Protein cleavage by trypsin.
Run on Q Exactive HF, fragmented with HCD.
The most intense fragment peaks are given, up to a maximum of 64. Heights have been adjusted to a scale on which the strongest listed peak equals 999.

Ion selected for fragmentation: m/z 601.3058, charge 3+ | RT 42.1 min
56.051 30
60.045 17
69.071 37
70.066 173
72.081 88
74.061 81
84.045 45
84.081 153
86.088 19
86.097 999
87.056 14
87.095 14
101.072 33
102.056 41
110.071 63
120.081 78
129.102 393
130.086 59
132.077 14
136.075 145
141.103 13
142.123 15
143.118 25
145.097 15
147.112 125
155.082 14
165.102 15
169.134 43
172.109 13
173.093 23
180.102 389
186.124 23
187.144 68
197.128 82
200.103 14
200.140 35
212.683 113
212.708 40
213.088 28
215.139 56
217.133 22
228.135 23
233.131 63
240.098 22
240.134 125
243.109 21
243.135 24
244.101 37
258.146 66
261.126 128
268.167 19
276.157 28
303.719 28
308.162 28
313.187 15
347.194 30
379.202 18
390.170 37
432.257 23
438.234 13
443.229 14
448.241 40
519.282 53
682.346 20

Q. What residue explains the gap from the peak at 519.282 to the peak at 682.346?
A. The difference is 163.064, which corresponds to tyrosine (Y), residue mass 163.063.

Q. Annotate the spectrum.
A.
y1+ +K 147.112
y1++ 74.061
y2+ +E 276.157
y3+ +A 347.194
y4+ +T 448.241
y5+ +A 519.282
y6+ +Y 682.346
b2+ +IM(ox) 261.126
b7++ 438.234
y1-H2O+ 129.102
y1-NH3+ 130.086
y2-H2O+ 258.146
b2-CH4SO+ 197.128
a2+ 233.131
AT-CO internal 145.097
AT-H2O internal 155.082
AT internal 173.093
IE-CO internal 215.139
IE internal 243.135
M(ox)IE internal 390.170
imm(S) 60.045
imm(P) 70.066
imm(E-H2O) 84.045
imm(K-NH3) 84.081
imm(L/I) 86.097
imm(E) 102.056
imm(F) 120.081
imm(Y) 136.075

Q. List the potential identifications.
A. IM(ox)IEKPFGTSYATAEK
Confidence in the match: 0.99

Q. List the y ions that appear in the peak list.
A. y1, y2, y3, y4, y5 and y6.

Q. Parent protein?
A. Glucose-6-phosphate 1-dehydrogenase (zwf, A0ABN9YYD4), residues 144 to 159.

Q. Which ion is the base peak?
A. It is imm(L/I) at m/z 86.097: the immonium ion of leucine or isoleucine.